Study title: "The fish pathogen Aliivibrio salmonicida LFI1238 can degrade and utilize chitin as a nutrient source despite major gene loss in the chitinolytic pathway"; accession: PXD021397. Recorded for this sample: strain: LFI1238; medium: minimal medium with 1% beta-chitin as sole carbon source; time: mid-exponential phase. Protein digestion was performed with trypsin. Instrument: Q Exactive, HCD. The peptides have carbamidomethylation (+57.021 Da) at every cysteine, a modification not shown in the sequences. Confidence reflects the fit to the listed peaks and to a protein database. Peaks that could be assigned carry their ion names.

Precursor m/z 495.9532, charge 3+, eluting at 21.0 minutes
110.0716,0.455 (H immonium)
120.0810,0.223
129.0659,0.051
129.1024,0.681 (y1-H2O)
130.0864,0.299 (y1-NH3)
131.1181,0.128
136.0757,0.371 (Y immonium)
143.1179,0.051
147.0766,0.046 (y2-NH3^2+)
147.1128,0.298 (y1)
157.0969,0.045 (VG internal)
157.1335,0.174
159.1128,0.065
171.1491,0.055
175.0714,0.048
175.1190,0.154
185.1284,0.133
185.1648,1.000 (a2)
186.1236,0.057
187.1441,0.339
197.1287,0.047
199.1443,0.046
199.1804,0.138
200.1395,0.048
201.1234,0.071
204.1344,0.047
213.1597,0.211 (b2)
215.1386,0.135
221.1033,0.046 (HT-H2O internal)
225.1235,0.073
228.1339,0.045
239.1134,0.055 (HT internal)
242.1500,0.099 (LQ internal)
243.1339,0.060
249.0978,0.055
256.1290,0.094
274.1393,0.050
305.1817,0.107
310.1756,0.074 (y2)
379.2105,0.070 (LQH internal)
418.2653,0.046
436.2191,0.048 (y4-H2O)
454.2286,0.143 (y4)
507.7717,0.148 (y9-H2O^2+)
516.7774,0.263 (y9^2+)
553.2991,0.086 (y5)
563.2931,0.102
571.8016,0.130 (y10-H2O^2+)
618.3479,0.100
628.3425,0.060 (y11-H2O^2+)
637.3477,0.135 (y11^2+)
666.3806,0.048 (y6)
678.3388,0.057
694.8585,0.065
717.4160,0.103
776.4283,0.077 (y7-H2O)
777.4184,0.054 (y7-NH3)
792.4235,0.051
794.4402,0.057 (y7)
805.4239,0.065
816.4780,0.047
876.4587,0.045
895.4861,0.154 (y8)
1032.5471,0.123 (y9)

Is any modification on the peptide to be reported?
Negative.

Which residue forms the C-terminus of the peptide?
Lysine, K.

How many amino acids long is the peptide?
A total of 13 residues.

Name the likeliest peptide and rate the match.
VILQHTQLVGSYK
Confidence in the match: 0.99

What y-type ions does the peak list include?
y1, y2, y4, y5, y6, y7, y8, y9 and y11.